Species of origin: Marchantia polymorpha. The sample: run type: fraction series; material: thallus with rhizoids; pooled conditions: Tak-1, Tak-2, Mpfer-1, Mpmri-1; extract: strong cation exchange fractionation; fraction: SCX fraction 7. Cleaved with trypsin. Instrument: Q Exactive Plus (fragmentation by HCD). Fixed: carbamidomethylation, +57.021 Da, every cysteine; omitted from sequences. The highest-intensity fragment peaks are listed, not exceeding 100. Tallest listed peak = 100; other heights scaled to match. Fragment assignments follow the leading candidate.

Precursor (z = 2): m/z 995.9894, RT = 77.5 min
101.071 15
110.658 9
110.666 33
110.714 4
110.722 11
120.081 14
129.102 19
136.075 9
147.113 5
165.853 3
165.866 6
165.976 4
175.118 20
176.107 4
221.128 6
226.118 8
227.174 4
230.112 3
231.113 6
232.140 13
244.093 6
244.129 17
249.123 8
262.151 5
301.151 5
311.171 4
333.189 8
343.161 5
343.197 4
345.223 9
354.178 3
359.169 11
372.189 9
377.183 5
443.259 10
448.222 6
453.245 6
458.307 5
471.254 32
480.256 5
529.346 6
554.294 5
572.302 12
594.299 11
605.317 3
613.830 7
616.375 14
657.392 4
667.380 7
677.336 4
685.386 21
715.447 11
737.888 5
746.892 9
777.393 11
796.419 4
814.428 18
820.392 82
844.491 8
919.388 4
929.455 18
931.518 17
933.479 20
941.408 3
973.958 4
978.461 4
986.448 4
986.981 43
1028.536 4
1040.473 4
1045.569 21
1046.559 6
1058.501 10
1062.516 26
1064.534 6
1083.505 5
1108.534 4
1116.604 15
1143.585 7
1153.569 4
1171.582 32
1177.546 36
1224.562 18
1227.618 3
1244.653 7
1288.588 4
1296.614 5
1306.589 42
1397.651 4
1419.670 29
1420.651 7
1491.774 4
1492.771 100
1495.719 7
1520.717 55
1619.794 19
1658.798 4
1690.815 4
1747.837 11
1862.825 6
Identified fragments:
820.392 y7+
1520.717 y13+
986.981 prec-H2O++
1306.589 y11+
1177.546 y10+
1171.582 b11+
471.254 b5+
1419.670 y12+
1062.516 y9+
685.386 b7+
933.479 y8+
175.118 y1+
1619.794 y14+
814.428 b8+
929.455 b9+
244.129 b2+
120.081 immonium F
572.302 b6+
594.299 y5+
1747.837 y16+
1058.501 b10+
443.259 a5+
372.189 b4+
333.189 y3+
226.118 b2-H2O+
667.380 b7-H2O+
1143.585 a11+
244.093 int(EN)
453.245 b5-H2O+
480.256 y4+
554.294 b6-H2O+
262.151 y2+
301.151 b3+
343.161 int(DGAV)
796.419 b8-H2O+
1690.815 y15+
1153.569 b11-H2O+
1288.588 y11-H2O+
1658.798 b15+
657.392 a7+
354.178 b4-H2O+
Best hit: KDGAVTLEDELPENFASR
Est. probability: 99%
Formula: C85H135N23O32 | Calculated mass: 1989.9643 Da | Explained intensity: 55% | Protein's organism: Marchantia polymorpha | Order not fixed by the main ion series: K1-D2, P12-E13